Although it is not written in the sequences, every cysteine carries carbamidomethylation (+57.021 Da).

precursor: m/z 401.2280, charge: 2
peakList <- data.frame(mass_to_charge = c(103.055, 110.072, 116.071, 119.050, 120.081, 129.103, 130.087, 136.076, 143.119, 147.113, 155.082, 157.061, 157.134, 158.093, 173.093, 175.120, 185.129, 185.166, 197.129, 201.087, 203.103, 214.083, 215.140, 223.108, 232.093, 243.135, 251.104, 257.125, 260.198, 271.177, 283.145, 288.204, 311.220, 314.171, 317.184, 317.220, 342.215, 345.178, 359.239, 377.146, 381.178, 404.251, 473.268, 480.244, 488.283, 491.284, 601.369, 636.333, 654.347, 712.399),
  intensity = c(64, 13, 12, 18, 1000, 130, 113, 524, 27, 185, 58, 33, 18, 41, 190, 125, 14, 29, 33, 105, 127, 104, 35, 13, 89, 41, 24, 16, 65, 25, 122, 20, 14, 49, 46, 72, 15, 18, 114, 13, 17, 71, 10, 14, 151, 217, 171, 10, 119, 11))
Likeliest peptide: AEIEAIR
Probability: 0.98
Modifications: none
Molecular formula: C34H60N10O12
Theoretical neutral mass: 800.4392 Da
Error: +2.8 ppm
Matched intensity: 22%
Interpreted peaks: y1+ at 175.12, y2+ at 288.20, y3+ at 359.24, y4+ at 488.28, y5+ at 601.37, b2+ at 201.09, b3+ at 314.17, y1-NH3+ at 158.09, y2-NH3+ at 271.18, y3-NH3+ at 342.22, y6-H2O+ at 712.40, a2+ at 173.09
Probable second peptide in the scan: FYSSGLK, 2+, precursor 401.21. Ions: y1+ at 147.11, y2+ at 260.20, y3+ at 317.22, y4+ at 404.25, y5+ at 491.28, y6+ at 654.35

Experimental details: Sample details: material: cell pellet. The protease used was trypsin. The instrument was Q Exactive.